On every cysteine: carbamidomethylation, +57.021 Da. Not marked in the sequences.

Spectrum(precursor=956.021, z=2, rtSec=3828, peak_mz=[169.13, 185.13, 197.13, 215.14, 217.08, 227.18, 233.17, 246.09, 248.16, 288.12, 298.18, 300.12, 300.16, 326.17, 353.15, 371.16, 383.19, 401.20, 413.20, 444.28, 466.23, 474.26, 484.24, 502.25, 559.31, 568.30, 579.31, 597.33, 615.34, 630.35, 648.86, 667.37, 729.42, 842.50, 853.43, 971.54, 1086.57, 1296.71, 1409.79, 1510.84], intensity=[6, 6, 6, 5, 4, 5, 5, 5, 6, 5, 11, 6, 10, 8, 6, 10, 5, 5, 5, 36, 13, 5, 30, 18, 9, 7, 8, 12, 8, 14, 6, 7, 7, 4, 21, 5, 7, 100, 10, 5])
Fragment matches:
mz,ion
248.16,y2
444.28,y4
559.31,y5
630.35,y6
729.42,y7
842.50,y8
971.54,y9
1086.57,y10
1296.71,y12
648.86,y12++
1409.79,y13
1510.84,y14
185.13,b2
300.16,b3
401.20,b4
502.25,b5
615.34,b6
383.19,b4-H2O
484.24,b5-H2O
597.33,b6-H2O
474.26,a5
169.13,int. PV-CO
197.13,int. PV
215.14,int. TL
217.08,int. DT
288.12,int. ADT
298.18,int. PVT
326.17,int. PLD
413.20,int. DPVT
568.30,int. PLDEL
667.37,int. PLDELV
Proposed peptide: IADTTLPLDELVADPVTK (99%)
Molecular formula: C85H143N19O30; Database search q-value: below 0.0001; Protein match: Bifunctional protein PutA (putA, A0A6L9JJ78); Protein's organism: Photorhabdus laumondii; Neutral mass: 1910.027 Da

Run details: The specimen is from Photorhabdus laumondii. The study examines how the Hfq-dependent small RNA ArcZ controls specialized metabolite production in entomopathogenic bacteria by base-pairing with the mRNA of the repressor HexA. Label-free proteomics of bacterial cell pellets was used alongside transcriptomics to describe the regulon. Digest: trypsin. These spectra were measured on Q Exactive.